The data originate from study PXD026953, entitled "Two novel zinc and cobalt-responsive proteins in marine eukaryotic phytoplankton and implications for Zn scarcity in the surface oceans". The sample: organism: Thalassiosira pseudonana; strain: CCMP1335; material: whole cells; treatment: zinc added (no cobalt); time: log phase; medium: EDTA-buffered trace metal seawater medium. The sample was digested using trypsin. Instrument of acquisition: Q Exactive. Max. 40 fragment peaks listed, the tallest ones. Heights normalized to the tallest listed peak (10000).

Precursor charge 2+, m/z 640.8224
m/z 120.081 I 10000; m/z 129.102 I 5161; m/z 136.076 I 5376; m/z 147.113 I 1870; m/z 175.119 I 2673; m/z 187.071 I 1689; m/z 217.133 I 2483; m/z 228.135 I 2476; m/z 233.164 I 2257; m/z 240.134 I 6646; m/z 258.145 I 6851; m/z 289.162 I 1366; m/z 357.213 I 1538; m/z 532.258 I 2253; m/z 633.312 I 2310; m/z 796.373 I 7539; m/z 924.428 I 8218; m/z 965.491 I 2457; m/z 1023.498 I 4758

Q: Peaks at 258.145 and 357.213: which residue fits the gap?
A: Gap 99.068: valine (V), residue mass 99.068.

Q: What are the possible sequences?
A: GSIVQYTGWNR
P(correct): 99%

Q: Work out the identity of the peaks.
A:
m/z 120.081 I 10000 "unknown"; m/z 129.102 I 5161 "unknown"; m/z 136.076 I 5376 "Imm-Y"; m/z 147.113 I 1870 "unknown"; m/z 175.119 I 2673 "y(1)"; m/z 187.071 I 1689 "unknown"; m/z 217.133 I 2483 "unknown"; m/z 228.135 I 2476 "internal VQ"; m/z 233.164 I 2257 "unknown"; m/z 240.134 I 6646 "b(3)-H2O"; m/z 258.145 I 6851 "b(3)"; m/z 289.162 I 1366 "y(2)"; m/z 357.213 I 1538 "b(4)"; m/z 532.258 I 2253 "y(4)"; m/z 633.312 I 2310 "y(5)"; m/z 796.373 I 7539 "y(6)"; m/z 924.428 I 8218 "y(7)"; m/z 965.491 I 2457 "unknown"; m/z 1023.498 I 4758 "y(8)"

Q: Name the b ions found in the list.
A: b3 and b4.